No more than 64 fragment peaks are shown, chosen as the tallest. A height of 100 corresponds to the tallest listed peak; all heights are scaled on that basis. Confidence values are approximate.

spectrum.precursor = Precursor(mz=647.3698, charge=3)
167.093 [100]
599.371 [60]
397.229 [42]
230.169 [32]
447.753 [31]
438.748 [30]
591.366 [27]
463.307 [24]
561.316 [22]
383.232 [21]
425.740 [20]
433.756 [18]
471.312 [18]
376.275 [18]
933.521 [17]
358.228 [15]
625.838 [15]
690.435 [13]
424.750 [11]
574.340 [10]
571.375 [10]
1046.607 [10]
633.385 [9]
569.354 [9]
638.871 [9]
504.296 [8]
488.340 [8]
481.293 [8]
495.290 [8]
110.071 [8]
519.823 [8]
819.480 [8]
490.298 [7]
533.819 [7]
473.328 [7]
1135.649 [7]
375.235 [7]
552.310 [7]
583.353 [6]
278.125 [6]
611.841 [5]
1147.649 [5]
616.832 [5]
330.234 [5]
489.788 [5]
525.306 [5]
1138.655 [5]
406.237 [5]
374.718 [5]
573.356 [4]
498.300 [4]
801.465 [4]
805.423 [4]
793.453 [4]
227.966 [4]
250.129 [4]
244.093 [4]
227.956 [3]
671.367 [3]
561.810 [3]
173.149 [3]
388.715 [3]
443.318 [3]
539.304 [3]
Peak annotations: 599.37 b3, 397.23 b4++, 230.17 cleaved tag, 447.75 b5++, 438.75 b5-H2O++, 591.37 y3, 463.31 y2, 561.32 b7++, 471.31 b2, 376.28 y1, 933.52 y6, 358.23 b1, 625.84 b8++, 690.44 y4, 571.38 a3, 1046.61 y7, 504.30 b6++, 495.29 b6-H2O++, 110.07 immonium H, 819.48 y5, 552.31 b7-H2O++, 1147.65 y8, 616.83 b8-H2O++, 330.23 a1, 573.36 y3-H2O, 801.47 y5-H2O, 793.45 b4, 244.09 int NE, 671.37 y9++, 388.72 b4-NH3++, 443.32 a2
Top candidate: (+229.16)-QLQH(+57.02)TLNEVQSK(+229.16)
Assignment confidence: probable
Next best: none
PTMs: a TMT 6/10/11-plex tag on the N-terminus, carbamidomethylation on H4 and a TMT 6/10/11-plex tag on K12 | Monoisotopic mass: 1939.0893 Da | Precursor mass error: -0.9 ppm | Backbone bonds with an ion: 11 of 11 | Observed mass: 1939.088 Da | Order taken from the database: none

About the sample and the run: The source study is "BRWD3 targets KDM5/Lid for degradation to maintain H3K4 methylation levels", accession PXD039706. Biological source: Drosophila melanogaster. Protease: trypsin. The mass spectrometer used was Orbitrap Fusion, with HCD as the fragmentation method.